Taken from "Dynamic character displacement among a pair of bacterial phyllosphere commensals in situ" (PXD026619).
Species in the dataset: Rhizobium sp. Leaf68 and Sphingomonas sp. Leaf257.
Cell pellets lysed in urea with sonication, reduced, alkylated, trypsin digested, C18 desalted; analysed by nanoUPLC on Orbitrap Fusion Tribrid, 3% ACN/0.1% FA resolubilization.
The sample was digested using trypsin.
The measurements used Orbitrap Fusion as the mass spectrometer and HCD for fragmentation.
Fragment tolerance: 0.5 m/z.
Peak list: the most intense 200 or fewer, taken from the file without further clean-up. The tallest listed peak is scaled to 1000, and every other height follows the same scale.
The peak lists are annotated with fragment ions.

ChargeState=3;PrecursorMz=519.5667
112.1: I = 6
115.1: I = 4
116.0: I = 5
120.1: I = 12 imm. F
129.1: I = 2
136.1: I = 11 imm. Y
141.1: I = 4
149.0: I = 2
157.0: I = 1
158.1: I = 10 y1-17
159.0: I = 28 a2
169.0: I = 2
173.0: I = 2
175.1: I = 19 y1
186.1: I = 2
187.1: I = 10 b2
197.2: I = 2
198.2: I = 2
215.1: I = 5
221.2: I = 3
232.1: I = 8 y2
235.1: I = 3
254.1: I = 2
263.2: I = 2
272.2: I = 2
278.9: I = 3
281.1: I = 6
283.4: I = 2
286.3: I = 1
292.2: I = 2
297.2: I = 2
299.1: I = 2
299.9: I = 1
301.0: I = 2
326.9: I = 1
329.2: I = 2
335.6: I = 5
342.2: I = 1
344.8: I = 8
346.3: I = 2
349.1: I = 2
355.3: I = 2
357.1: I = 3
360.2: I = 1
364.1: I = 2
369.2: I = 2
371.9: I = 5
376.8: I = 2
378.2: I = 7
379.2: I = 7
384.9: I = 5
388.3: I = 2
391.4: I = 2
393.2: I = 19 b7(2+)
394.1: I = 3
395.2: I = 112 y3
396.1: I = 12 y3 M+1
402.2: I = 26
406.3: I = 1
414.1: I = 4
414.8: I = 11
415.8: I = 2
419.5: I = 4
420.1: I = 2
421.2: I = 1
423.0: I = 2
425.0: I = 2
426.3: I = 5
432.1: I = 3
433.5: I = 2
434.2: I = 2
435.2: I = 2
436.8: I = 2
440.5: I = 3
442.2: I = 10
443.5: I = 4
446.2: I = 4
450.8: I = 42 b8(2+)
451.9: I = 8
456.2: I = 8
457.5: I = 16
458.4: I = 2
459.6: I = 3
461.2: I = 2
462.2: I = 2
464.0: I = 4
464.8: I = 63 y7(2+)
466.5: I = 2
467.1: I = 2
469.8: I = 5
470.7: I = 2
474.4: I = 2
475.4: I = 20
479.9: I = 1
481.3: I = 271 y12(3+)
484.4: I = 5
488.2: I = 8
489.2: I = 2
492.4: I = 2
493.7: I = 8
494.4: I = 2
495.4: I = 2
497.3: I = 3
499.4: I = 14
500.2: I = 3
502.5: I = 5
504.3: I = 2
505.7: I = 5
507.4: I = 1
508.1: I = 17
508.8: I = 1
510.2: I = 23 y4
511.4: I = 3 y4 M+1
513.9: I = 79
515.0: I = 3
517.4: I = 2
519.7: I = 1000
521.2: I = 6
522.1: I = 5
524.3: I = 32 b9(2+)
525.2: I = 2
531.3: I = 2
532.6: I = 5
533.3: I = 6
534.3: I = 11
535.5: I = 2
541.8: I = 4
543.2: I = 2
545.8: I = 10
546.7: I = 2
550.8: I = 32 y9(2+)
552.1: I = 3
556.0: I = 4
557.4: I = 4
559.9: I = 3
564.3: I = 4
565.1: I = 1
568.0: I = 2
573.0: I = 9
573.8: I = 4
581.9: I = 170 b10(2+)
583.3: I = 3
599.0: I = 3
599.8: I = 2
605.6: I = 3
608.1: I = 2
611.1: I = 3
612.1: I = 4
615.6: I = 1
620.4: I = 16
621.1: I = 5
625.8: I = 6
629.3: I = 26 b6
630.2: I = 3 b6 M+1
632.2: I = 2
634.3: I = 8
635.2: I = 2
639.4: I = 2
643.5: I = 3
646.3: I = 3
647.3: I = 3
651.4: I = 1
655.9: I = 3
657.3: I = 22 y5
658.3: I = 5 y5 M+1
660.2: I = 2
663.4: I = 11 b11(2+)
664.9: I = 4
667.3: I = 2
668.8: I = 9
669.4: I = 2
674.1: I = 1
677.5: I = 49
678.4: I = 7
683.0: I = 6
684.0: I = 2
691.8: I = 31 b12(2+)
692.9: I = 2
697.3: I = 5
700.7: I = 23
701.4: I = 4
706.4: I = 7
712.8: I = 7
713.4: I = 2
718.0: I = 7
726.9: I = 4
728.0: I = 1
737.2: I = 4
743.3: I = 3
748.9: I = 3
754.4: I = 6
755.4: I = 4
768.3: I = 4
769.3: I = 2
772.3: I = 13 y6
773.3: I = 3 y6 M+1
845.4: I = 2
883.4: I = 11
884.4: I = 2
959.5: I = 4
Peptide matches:
#1 DANRGDRDFDYGR: near certain, 99%
Molecular formula: C63H93N23O24
Calculated monoisotopic mass: 1555.6764 Da
Cleavages seen: 10 of 12
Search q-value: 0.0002
Measured neutral mass: 1555.678 Da
Residues whose order the peaks leave open: N3-R4, G5-D6